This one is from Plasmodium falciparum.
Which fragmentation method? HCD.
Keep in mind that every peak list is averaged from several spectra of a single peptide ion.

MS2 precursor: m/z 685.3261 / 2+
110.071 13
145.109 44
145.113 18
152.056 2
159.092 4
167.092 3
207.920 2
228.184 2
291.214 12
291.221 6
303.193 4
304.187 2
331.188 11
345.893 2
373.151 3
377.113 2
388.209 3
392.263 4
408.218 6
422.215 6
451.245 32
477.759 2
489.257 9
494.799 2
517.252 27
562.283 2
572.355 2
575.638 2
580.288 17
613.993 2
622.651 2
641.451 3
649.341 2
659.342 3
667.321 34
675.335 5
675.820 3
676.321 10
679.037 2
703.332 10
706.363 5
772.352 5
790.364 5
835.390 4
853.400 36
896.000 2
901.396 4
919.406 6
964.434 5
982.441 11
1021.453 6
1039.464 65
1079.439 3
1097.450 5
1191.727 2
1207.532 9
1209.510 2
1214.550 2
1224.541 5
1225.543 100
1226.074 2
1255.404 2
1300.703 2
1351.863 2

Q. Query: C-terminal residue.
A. K, that is, lysine.

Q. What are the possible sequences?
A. (itraq4)-WGEWSEC(cam)K(itraq4) (99%)

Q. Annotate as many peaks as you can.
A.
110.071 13 ?
145.109 44 cleaved tag
145.113 18 ?
152.056 2 ?
159.092 4 W immonium
167.092 3 ?
207.920 2 ?
228.184 2 ?
291.214 12 y1
291.221 6 ?
303.193 4 a1
304.187 2 ?
331.188 11 b1
345.893 2 ?
373.151 3 internal-GEW
377.113 2 internal-SEC(cam)
388.209 3 b2
392.263 4 ?
408.218 6 ?
422.215 6 ?
451.245 32 y2
477.759 2 ?
489.257 9 a3
494.799 2 ?
517.252 27 b3
562.283 2 y3-H2O
572.355 2 ?
575.638 2 ?
580.288 17 y3
613.993 2 ?
622.651 2 ?
641.451 3 ?
649.341 2 ?
659.342 3 ?
667.321 34 y4
675.335 5 a4
675.820 3 ?
676.321 10 p-H2O++
679.037 2 ?
703.332 10 b4
706.363 5 ?
772.352 5 b5-H2O
790.364 5 b5
835.390 4 y5-H2O
853.400 36 y5
896.000 2 ?
901.396 4 b6-H2O
919.406 6 b6
964.434 5 y6-H2O
982.441 11 y6
1021.453 6 y7-H2O
1039.464 65 y7
1079.439 3 b7
1097.450 5 ?
1191.727 2 ?
1207.532 9 ?
1209.510 2 ?
1214.550 2 ?
1224.541 5 ?
1225.543 100 ?
1226.074 2 ?
1255.404 2 ?
1300.703 2 ?
1351.863 2 ?

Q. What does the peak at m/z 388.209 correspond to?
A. What appears at m/z 388.209 is b2, namely the first 2 residues (WG), charge 1+.

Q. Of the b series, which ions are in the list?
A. b1, b2, b3, b4, b5, b6 and b7.